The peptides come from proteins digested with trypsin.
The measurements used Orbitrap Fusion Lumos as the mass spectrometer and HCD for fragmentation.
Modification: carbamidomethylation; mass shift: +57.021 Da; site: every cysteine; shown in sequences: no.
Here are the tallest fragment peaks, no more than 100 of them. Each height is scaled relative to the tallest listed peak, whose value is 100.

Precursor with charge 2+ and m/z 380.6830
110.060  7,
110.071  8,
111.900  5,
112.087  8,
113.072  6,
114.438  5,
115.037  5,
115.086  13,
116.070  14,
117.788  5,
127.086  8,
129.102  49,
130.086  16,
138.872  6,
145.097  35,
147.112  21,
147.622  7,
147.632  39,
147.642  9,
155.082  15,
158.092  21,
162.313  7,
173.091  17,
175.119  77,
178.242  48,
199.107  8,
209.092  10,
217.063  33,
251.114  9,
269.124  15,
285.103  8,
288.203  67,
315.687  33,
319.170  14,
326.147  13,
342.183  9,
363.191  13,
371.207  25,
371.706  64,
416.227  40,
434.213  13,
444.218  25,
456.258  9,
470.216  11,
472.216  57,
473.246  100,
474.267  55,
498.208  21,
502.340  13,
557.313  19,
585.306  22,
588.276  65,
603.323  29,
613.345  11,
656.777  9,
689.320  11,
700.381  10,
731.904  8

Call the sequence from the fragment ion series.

Precursor neutral mass is 759.351 Da (m/z 380.6830, charge state 2+).

We read the y series from the C-terminus, starting from water plus a proton (19.018):
y1 175.119: +156.101 = R
y3 319.170: +144.051 = possibly G + S (order not shown)
y4 416.227: +97.057 = P
y5 473.246: +57.019 = G
y6 588.276: +115.030 = D
y7 689.320: +101.044 = T
How far from the last y ion to MH+? 71.04 = A

The steps fix ATDGP<144.051>R, where a mass stands for residues that they leave open.

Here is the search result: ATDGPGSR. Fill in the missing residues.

The gap of 144.051 is GS, calculated 144.053.
The whole peptide comes to 759.351 Da, against 759.351 measured.

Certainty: confident
Ions assigned: y1 175.119, y3 319.170, y4 416.227, y5 473.246, y6 588.276, y7 689.320, b2 173.091, y1-17 158.092, b2-18 155.082, a2 145.097, imm(R-17) 112.087